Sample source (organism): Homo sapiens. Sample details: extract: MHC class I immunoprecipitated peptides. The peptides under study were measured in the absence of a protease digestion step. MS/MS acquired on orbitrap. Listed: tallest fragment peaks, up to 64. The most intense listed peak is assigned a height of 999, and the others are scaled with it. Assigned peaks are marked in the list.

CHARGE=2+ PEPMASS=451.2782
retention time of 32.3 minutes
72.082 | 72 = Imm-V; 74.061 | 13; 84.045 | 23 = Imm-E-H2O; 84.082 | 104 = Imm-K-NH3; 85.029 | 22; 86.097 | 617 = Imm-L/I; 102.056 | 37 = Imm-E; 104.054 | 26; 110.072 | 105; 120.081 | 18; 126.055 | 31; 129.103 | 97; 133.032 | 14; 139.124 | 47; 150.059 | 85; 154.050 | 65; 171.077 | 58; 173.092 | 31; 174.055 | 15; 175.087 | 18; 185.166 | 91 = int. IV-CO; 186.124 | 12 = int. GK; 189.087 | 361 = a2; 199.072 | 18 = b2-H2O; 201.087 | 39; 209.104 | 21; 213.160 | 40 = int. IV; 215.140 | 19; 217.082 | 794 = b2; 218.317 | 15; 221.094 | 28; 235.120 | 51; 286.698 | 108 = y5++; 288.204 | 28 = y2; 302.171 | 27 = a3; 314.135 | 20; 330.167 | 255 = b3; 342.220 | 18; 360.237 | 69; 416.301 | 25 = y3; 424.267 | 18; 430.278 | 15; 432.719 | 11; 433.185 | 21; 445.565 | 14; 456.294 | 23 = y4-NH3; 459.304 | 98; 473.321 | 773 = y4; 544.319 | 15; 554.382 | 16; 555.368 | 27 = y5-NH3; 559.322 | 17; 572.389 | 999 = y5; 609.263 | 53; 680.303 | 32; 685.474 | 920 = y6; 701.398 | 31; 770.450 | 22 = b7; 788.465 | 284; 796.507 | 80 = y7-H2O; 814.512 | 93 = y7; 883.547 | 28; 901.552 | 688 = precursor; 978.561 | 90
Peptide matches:
- SEIVGKRI (99%)
Molecular formula: C39H72N12O12 | Monoisotopic mass: 900.5393 Da | Error: +2.9 ppm | Intensity explained: 79% | Bonds covered: 7 of 7 | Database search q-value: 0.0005 | Source protein: Small ribosomal subunit protein eS7 (RPS7, P62081) | Position in protein: 137-144 | Species: Homo sapiens | Observed mass: 900.542 Da | Order not shown by the fragments: none